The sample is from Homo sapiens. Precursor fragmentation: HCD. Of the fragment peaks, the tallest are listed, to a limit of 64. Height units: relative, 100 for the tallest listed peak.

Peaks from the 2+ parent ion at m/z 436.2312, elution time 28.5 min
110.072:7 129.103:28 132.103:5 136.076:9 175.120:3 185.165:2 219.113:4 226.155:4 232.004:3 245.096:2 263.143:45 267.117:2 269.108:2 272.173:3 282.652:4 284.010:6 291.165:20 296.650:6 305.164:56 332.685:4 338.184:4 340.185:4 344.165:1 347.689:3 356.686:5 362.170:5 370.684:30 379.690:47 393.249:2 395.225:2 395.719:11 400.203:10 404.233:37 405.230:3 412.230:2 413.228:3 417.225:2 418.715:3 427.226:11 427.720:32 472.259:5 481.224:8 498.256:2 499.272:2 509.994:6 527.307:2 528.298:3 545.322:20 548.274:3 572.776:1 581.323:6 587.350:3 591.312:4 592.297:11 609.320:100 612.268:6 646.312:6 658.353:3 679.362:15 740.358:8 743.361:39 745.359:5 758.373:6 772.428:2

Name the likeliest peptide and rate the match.
KPM[Oxidation]VHML, high

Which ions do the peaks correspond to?
y1+ 132.103; y2+ 263.143; y3+ 400.203; y4+ 499.272; y5+ 646.312; y6+ 743.361; b2+ 226.155; b4+ 472.259; b5+ 609.320; b5++ 305.164; b6+ 740.358; b6++ 370.684; y6-CH4SO+ 679.362; b5-CH4SO+ 545.322; b5-H2O+ 591.312; b5-NH3+ 592.297; b5-NH3++ 296.650; b6-NH3++ 362.170; a5+ 581.323; prec-CH4SO++ 404.233; prec-H2O++ 427.226; prec-NH3++ 427.720; int. PM[Oxidation] 245.096; int. HM 269.108; int. PM[Oxidation]V 344.165; int. PM[Oxidation]VH 481.224; int. PM[Oxidation]VHM 612.268; H immonium 110.072

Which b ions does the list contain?
b2, b4, b5 and b6.

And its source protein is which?
Pre-mRNA-processing factor 39 (PRPF39, Q86UA1), residues 420 to 426.

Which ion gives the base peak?
That's b5+ at m/z 609.320, in other words the first 5 residues (KPMVH), charge 1+.

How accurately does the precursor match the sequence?
From the calculated m/z, 436.2301, an error of +2.6 ppm follows.